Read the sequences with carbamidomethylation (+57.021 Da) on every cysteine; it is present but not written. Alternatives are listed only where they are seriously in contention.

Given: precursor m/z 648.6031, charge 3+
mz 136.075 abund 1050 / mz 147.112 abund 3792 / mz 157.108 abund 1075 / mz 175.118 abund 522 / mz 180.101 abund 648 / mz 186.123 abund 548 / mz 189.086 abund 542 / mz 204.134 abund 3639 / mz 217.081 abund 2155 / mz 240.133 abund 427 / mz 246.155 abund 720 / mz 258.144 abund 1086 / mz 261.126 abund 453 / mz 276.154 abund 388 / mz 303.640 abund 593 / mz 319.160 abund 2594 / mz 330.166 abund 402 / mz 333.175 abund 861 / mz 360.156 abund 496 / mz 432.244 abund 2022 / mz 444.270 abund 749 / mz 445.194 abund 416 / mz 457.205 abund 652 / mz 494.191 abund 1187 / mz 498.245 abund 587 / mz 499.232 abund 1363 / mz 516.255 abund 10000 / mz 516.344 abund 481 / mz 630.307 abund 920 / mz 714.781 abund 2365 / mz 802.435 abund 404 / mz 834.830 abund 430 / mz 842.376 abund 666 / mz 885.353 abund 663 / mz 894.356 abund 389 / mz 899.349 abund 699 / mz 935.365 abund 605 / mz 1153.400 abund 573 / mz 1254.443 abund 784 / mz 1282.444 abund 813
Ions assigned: none made
First choice: no confident match
Neutral mass: 1942.787 Da

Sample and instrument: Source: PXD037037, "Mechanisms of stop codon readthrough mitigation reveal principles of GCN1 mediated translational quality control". Species in the dataset: Caenorhabditis elegans and Homo sapiens. Protein cleavage by trypsin. MS/MS on Q Exactive HF, fragmentation by HCD.